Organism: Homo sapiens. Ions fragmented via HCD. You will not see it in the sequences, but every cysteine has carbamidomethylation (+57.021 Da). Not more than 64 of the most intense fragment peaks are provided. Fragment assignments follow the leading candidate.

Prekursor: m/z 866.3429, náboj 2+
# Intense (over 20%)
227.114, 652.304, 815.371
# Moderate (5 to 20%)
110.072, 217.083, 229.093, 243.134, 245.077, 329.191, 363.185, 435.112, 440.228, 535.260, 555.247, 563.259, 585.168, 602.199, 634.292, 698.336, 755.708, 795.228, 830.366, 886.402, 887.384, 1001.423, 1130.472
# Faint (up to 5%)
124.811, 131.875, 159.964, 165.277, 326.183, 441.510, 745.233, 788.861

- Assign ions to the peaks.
  227.114 = y2+ +HA, 326.183 = y3+ +V, 440.228 = y4+ +N, 555.247 = y5+ +D, 652.304 = y6+ +P, 815.371 = y7+ +Y, 886.402 = y8+ +A, 1001.423 = y9+ +D, 1130.472 = y10+ +E, 245.077 = b2+ +DE, 602.199 = b5+ +NNE, 634.292 = y6-H2O+, 585.168 = b5-NH3+, 217.083 = a2+, 229.093 = internal NN, 563.259 = internal PDNVH, 110.072 = immonium H

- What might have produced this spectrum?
  DENNEEDAYPDNVHA
ID confidence: 0.99
Other contenders: none close